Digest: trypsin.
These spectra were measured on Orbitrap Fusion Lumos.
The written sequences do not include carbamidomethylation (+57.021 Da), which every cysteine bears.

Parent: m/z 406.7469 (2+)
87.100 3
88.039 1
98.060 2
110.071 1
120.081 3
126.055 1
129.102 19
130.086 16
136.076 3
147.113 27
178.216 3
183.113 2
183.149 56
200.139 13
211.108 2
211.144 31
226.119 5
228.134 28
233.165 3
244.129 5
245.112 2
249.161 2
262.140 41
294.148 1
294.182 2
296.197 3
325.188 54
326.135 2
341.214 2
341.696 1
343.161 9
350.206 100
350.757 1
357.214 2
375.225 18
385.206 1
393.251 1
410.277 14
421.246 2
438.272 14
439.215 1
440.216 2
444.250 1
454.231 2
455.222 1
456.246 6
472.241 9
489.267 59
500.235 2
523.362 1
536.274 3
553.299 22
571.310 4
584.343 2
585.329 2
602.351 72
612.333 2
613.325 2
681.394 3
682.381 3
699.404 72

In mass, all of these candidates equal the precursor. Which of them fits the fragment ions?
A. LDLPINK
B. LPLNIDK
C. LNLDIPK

The answer is B. The b and y ions that match come to 3 for A, 9 for B and 6 for C.

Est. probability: 0.99
Identified fragments: 350.206 -> y6++; 602.351 -> y5+; 699.404 -> y6+; 489.267 -> y4+; 183.149 -> a2+; 325.188 -> internal PLN; 262.140 -> y2+; 211.144 -> b2+; 228.134 -> internal LN; 147.113 -> y1+; 553.299 -> internal PLNID; 129.102 -> y1-H2O+; 375.225 -> y3+; 130.086 -> y1-NH3+; 410.277 -> a4+; 438.272 -> b4+; 200.139 -> internal LN-CO; 343.161 -> internal NID; 472.241 -> y4-NH3+; 456.246 -> internal LNID; 244.129 -> y2-H2O+; 681.394 -> y6-H2O+; 682.381 -> y6-NH3+; 421.246 -> b4-NH3+; 585.329 -> y5-NH3+; 584.343 -> y5-H2O+; 357.214 -> y3-H2O+; 245.112 -> y2-NH3+; 88.039 -> Imm-D; 341.696 -> y6-NH3++